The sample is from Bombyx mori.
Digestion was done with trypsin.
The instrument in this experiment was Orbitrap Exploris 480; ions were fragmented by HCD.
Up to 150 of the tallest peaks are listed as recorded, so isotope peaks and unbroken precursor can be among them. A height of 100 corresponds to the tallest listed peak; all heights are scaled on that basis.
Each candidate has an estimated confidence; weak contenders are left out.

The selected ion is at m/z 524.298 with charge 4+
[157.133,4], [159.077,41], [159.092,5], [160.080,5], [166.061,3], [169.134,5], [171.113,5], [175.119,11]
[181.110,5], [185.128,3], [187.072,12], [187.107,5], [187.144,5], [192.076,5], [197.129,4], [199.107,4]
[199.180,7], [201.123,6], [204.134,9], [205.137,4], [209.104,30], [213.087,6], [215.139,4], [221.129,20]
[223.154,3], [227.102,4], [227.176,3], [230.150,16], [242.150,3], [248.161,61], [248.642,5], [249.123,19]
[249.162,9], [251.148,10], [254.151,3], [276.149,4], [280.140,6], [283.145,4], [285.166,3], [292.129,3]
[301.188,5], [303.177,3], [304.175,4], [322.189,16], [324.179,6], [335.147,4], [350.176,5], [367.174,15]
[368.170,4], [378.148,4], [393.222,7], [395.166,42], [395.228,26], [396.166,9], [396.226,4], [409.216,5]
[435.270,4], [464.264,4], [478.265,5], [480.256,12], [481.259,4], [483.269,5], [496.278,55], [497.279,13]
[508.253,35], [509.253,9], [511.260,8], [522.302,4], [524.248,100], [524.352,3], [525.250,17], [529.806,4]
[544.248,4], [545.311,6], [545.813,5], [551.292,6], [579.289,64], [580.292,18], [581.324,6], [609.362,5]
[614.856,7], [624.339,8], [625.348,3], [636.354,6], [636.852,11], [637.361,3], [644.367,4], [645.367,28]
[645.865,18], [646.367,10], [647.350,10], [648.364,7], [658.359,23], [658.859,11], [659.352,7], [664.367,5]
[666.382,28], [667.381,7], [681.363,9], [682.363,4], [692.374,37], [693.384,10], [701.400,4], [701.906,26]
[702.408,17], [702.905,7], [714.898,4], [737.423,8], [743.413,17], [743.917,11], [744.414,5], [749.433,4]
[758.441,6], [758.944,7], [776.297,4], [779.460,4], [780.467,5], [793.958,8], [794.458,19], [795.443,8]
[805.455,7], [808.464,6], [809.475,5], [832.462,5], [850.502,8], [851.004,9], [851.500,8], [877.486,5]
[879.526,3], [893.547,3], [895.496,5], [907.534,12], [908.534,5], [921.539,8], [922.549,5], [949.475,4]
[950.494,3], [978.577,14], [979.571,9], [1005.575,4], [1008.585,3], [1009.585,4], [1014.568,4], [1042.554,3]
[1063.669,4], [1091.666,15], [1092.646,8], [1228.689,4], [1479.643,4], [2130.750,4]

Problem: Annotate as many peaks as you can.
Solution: y2 at 248.161 | y3 at 395.228 | y4 at 496.278 | y4++ at 248.642 | y5 at 609.362 | y6 at 666.382 | y7 at 779.460 | y9 at 1005.575 | y11++ at 645.367 | y12++ at 701.906 | y13++ at 758.441 | y14++ at 793.958 | y15++ at 850.502 | b2 at 187.072 | b4 at 395.166 | b5 at 508.253 | b6 at 579.289 | b7 at 692.374 | b8 at 805.455 | b10++ at 545.311 | b11+++ at 396.226 | b12++ at 658.359 | b13++ at 714.898 | b14++ at 743.413 | y2-H2O at 230.150 | y4-H2O at 478.265 | y6-H2O at 648.364 | y11-H2O++ at 636.354 | y11-NH3++ at 636.852 | y13-H2O++ at 749.433 | a2 at 159.077 | a4 at 367.174 | a5 at 480.256 | a6 at 551.292 | LA-CO internal at 157.133 | LG internal at 171.113 | AH-CO internal at 181.110 | LA internal at 185.128 | IT-CO internal at 187.144 | IT-H2O internal at 197.129 | PE-CO internal at 199.107 | LL-CO internal at 199.180 | AH internal at 209.104 | IT internal at 215.139 | TF-CO internal at 221.129 | HL-CO internal at 223.154 | PE internal at 227.102 | LL internal at 227.176 | LQ internal at 242.150 | TF internal at 249.123 | HL internal at 251.148 | AAH internal at 280.140 | QR internal at 285.166 | AHL internal at 322.189 | AAHL internal at 393.222 | HLAL internal at 435.270 | QRPE internal at 511.260 | a2 iso1 at 160.080 | y2 iso1 at 249.162 | b4 iso1 at 396.166 | a5 iso1 at 481.259 | y4 iso1 at 497.279 | b5 iso1 at 509.253 | b10++ iso1 at 545.813 | b6 iso1 at 580.292 | y11++ iso1 at 645.865 | y11++ iso2 at 646.367 | b12++ iso1 at 658.859 | y6 iso1 at 667.381 | y12++ iso1 at 702.408 | y12++ iso2 at 702.905 | b14++ iso1 at 743.917 | b14++ iso2 at 744.414 | y13++ iso1 at 758.944 | y15++ iso1 at 851.004 | y15++ iso2 at 851.500

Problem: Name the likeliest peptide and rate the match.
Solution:
  DAAHLALLQRPELGITFTK, 0.99

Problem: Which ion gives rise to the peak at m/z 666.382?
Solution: The annotation at m/z 666.382 is y6, which stands for the last 6 residues (GITFTK), charge 1+.

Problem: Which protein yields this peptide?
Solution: glycogenin glucosyltransferase (A0A8R2QV66), residues 68 to 86 (not unique: other genes encoding it, 3).

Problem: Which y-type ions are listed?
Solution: y2, y3, y4, y5, y6, y7, y9, y11, y12, y13, y14 and y15.